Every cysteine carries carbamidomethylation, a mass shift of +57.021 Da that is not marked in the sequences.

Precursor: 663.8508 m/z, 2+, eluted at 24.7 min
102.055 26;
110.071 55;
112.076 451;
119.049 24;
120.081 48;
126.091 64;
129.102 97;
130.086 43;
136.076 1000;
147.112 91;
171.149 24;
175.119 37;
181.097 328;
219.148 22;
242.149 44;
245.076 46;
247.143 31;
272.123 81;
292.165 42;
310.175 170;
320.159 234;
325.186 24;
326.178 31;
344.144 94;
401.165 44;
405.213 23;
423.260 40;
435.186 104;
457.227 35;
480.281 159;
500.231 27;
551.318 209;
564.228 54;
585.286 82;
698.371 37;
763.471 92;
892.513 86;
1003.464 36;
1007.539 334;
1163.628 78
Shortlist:
- YK(fo)DEVIAGLYK [0.90]
Formula: C62H95N13O19 | Explained intensity: 72% | Bonds covered: 9 of 10 | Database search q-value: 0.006 | Protein match: Dihydrolipoyl dehydrogenase (pdhL, Q9S2Q6) | Measured neutral mass: 1325.687 Da | Order not shown by the fragments: V5-I6
Peak identities:
147.112	y1+
310.175	y2+
423.260	y3+
480.281	y4+
551.318	y5+
763.471	y7+
892.513	y8+
1007.539	y9+
1163.628	y10+
320.159	b2+
435.186	b3+
564.228	b4+
129.102	y1-H2O+
130.086	y1-NH3+
292.165	a2+
242.149	IAG internal
245.076	DE internal
272.123	K(fo)D internal
344.144	DEV internal
401.165	K(fo)DE internal
405.213	AGLY internal
457.227	DEVI internal
500.231	K(fo)DEV internal
102.055	imm. E
136.076	imm. Y

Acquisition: Species: Streptomyces coelicolor. Recorded for this sample: strain: M145; material: mycelium cells; medium: TSB with 50 mM glucose; time: log phase, 2 days. Digestion was done with trypsin. Fragmentation by HCD; spectra measured on Q Exactive HF-X.